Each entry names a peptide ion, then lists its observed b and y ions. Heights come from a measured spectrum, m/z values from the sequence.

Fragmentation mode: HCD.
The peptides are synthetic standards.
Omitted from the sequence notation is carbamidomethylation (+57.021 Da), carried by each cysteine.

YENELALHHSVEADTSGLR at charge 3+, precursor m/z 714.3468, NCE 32
175.1190; I=21 = y1
293.1132; I=61 = b2
345.2245; I=4 = y3
407.1561; I=18 = b3
432.2565; I=9 = y4
533.3042; I=55 = y5
536.1987; I=12 = b4
554.2645; I=2 = b9++
586.2888; I=43 = y11++
597.7805; I=7 = b10++
647.3148; I=2 = b11++
648.3311; I=20 = y6
649.2828; I=1 = b5
654.8182; I=52 = y12++
711.3602; I=27 = y13++
719.3682; I=36 = y7
746.8788; I=54 = y14++
803.4208; I=51 = y15++
848.4108; I=45 = y8
867.9421; I=23 = y16++
924.9636; I=100 = y17++
947.4792; I=33 = y9
970.4629; I=5 = b8
989.4849; I=33 = y18++
1034.5112; I=84 = y10
1107.5217; I=2 = b9
1171.5702; I=70 = y11
1308.6292; I=22 = y12
1421.7131; I=5 = y13
1492.7502; I=4 = y14

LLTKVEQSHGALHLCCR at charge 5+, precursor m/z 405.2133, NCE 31
175.1190; I=50 = y1
227.1754; I=10 = b2
304.6358; I=13 = y4++
335.1496; I=14 = y2
373.1653; I=44 = y5++
375.1798; I=19 = y9+++
404.1905; I=11 = y10+++
429.7073; I=15 = y6++
465.2258; I=7 = y7++
472.2649; I=20 = b13+++
489.8908; I=20 = y12+++
493.7366; I=74 = y8++
495.1802; I=91 = y3
522.9136; I=83 = y13+++
547.3036; I=41 = b10++
562.2661; I=56 = y9++
565.6120; I=63 = y14+++
582.8222; I=10 = b11++
599.2946; I=27 = y15+++
605.7820; I=46 = y10++
608.2643; I=100 = y4
639.3643; I=8 = b12++
669.8113; I=32 = y11++
707.8937; I=10 = b13++
734.3326; I=48 = y12++
745.3232; I=45 = y5
783.8668; I=50 = y13++
858.4073; I=15 = y6
929.4444; I=13 = y7
986.4659; I=25 = y8

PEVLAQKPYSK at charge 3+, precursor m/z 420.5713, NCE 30
147.1128; I=14 = y1
199.1077; I=28 = y3++
227.1026; I=41 = b2
234.1448; I=25 = y2
247.6341; I=14 = y4++
311.6816; I=4 = y5++
326.1711; I=47 = b3
375.7109; I=2 = y6++
383.7265; I=1 = b7++
397.2082; I=15 = y3
432.2529; I=1 = b8++
439.2551; I=25 = b4
467.7715; I=28 = y8++
494.2609; I=100 = y4
510.2922; I=22 = b5
513.7845; I=1 = b9++
517.3057; I=33 = y9++
557.3006; I=2 = b10++
581.8270; I=36 = y10++
622.3559; I=18 = y5
638.3508; I=10 = b6
750.4145; I=8 = y6
766.4457; I=1 = b7
821.4516; I=19 = y7
934.5356; I=8 = y8